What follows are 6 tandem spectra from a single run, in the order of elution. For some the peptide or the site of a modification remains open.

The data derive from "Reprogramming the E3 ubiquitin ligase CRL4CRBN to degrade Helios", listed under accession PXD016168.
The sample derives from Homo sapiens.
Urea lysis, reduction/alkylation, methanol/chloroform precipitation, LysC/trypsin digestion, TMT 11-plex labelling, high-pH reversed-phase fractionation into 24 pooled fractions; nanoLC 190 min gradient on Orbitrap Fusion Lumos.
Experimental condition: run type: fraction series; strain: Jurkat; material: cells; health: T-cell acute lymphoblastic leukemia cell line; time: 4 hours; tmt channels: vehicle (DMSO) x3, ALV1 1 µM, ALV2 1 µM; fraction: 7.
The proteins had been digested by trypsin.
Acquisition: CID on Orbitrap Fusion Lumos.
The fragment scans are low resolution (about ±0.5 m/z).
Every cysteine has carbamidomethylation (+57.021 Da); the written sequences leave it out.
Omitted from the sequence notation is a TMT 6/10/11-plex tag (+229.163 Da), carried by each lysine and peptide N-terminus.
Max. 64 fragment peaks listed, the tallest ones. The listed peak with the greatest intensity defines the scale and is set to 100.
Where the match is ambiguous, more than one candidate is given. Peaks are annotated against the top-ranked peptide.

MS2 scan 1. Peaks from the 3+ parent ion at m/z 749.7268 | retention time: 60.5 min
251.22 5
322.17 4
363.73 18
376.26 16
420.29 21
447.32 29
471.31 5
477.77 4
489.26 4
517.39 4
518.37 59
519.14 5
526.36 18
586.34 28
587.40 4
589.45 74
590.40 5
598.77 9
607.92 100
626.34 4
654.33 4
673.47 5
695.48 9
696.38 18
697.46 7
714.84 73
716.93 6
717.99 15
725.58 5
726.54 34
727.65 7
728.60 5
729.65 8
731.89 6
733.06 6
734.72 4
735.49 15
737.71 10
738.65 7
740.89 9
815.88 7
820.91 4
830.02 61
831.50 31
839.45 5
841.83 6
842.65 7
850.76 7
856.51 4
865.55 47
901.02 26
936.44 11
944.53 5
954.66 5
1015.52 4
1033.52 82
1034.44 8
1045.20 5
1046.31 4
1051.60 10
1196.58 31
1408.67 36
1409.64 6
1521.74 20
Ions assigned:
ion	m/z
y(1)	376.26
y(2)	447.32
y(3)	518.37
y(4)	589.45
y(5)	726.54
y(5)^2	363.73
y(6)	839.45
y(6)^2	420.29
y(7)	954.66
y(8)	1051.60
y(8)^2	526.36
y(9)^2	607.92
y(14)^2	831.50
b(2)	471.31
b(3)	586.34
b(4)	673.47
b(8)	1033.52
b(9)	1196.58
b(9)^2	598.77
b(11)	1408.67
b(12)	1521.74
b(13)^2	830.02
b(14)^2	865.55
b(15)^2	901.02
b(16)^2	936.44
y(12)-H2O^2	735.49
b(8)-H2O	1015.52
b(13)-H2O^2	820.91
b(14)-H2O^2	856.51
b(3) isotope	587.40
y(4) isotope	590.40
y(5) isotope	727.65
b(8) isotope	1034.44
b(11) isotope	1409.64
Possible identities:
1. IQN(deam)SSGTDYPDIHAAAK (95%)

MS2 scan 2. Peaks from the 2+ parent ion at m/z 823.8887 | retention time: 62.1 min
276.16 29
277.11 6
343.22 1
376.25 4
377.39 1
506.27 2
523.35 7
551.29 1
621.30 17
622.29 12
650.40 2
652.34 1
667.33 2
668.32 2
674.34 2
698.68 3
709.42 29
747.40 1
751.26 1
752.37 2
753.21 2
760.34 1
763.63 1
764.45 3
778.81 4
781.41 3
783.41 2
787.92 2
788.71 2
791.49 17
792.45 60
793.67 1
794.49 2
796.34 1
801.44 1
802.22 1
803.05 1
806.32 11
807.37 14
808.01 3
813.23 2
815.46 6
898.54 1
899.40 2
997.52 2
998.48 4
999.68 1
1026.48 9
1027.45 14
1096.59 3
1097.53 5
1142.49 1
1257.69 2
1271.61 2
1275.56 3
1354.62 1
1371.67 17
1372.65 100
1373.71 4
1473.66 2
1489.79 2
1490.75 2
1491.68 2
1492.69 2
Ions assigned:
ion	m/z
y(2)	276.16
y(9)	1026.48
b(3)	621.30
b(7)	997.52
b(8)	1096.59
b(10)	1371.67
Possible identities:
1. FEDGGYVVCN(deam)TR (98%)

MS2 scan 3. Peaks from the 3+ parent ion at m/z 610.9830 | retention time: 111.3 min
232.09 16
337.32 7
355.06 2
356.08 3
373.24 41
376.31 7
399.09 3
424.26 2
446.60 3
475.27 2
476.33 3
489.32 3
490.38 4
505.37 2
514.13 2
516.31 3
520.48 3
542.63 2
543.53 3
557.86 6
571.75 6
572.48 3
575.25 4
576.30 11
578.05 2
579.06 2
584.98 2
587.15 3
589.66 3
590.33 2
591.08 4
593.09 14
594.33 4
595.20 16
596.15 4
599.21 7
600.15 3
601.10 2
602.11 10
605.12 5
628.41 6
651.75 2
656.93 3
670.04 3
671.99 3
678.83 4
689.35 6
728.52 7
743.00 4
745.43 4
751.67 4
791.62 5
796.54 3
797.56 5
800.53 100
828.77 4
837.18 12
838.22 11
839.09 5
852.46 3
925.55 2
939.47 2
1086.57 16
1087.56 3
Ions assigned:
ion	m/z
y(2)	232.09
y(4)	475.27
y(5)	576.30
y(6)	689.35
y(7)	852.46
y(8)	939.47
y(9)	1086.57
b(4)	745.43
b(4)^2	373.24
b(6)^2	490.38
b(8)^2	628.41
b(10)^2	743.00
b(11)^2	800.53
y(10)-NH3^2	593.09
a(2)	505.37
y(9) isotope	1087.56
Possible identities:
1. RFPDFSYITQN(deam)GR (99%)

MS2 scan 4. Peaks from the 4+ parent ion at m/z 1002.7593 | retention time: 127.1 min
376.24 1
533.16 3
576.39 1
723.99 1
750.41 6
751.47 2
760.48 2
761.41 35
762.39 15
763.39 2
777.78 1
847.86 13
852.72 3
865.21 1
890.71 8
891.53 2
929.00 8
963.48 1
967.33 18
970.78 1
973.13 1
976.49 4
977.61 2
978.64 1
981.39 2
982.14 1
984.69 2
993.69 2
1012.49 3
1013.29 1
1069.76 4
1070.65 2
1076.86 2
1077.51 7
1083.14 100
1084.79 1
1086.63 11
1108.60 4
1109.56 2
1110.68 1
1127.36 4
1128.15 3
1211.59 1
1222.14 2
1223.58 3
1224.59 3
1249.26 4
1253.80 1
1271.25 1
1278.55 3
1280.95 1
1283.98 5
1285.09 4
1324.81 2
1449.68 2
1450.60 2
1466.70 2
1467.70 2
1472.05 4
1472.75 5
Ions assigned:
ion	m/z
y(5)	750.41
y(8)	1108.60
y(9)	1223.58
b(5)	761.41
b(22)^3	847.86
b(28)^3	1086.63
y(7)-NH3	976.49
y(5) isotope	751.47
b(5) isotope	762.39
y(7)-NH3 isotope	977.61
y(8) isotope	1109.56
y(9) isotope	1224.59
Possible identities:
1. DTSLDFRPVVSPANGVEGVRVDQDDDQDSSSLK isolated at M+2 (80%)
2. DTSLDFRPVVSPAN(deam)GVEGVRVDQDDDQDSSSLK isolated at M+1 (10%)

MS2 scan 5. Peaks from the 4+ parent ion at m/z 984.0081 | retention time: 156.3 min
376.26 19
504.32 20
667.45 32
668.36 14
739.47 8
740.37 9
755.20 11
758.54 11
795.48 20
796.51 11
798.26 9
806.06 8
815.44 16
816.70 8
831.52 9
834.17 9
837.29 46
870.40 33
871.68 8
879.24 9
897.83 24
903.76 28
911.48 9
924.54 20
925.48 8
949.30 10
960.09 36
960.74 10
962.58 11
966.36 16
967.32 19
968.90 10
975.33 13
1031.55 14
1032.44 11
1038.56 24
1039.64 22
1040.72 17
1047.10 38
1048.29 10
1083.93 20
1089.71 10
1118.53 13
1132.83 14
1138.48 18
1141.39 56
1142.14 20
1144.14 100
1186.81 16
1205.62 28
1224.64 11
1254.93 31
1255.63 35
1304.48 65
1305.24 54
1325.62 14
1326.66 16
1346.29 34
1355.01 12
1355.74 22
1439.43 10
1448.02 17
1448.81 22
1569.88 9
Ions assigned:
ion	m/z
y(1)	376.26
y(2)	504.32
y(3)	667.45
y(4)	795.48
y(5)	924.54
y(6)	1038.56
y(7)	1224.64
y(8)	1325.62
y(25)^3	1031.55
b(21)^2	1141.39
b(23)^2	1254.93
b(24)^2	1304.48
b(25)^2	1355.01
b(26)^2	1448.02
y(18)-H2O^2	1144.14
y(3) isotope	668.36
y(4) isotope	796.51
y(5) isotope	925.48
Possible identities:
1. GLAAPSNLSMNQTLEGHSGSVQVVTWNEQYQK isolated at M+1 (35%)
2. GLAAPSNLSMN(deam)QTLEGHSGSVQVVTWNEQYQK (35%)
3. GLAAPSNLSMNQ(deam)TLEGHSGSVQVVTWNEQYQK (10%)
4. GLAAPSN(deam)LSMNQTLEGHSGSVQVVTWNEQYQK (10%)

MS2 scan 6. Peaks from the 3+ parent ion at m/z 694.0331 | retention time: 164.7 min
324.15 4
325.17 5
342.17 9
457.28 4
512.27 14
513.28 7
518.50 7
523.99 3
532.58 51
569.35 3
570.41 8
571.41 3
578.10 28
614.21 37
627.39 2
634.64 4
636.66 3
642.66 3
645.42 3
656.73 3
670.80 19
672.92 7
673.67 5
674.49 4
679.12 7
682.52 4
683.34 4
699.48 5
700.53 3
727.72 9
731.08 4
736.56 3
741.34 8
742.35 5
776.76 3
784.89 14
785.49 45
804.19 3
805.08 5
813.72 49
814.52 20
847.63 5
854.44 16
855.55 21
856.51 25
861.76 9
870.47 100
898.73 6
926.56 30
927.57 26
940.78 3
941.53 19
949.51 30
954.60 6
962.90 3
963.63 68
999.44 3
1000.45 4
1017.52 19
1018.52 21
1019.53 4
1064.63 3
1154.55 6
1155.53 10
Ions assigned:
ion	m/z
y(2)	342.17
y(4)	512.27
y(5)	627.39
y(6)	741.34
y(7)	854.44
y(8)	1017.52
y(9)	1154.55
y(9)^2	578.10
b(3)	457.28
b(4)	570.41
b(5)	699.48
b(7)	926.56
b(8)^2	532.58
b(9)^2	614.21
b(10)^2	670.80
b(11)^2	727.72
b(12)^2	784.89
b(13)^2	813.72
b(14)^2	870.47
y(2)-H2O	324.15
y(8)-H2O	999.44
y(8)-NH3	1000.45
b(4) isotope	571.41
Possible identities:
1. GIGIENIHYLNDGLWH (99%)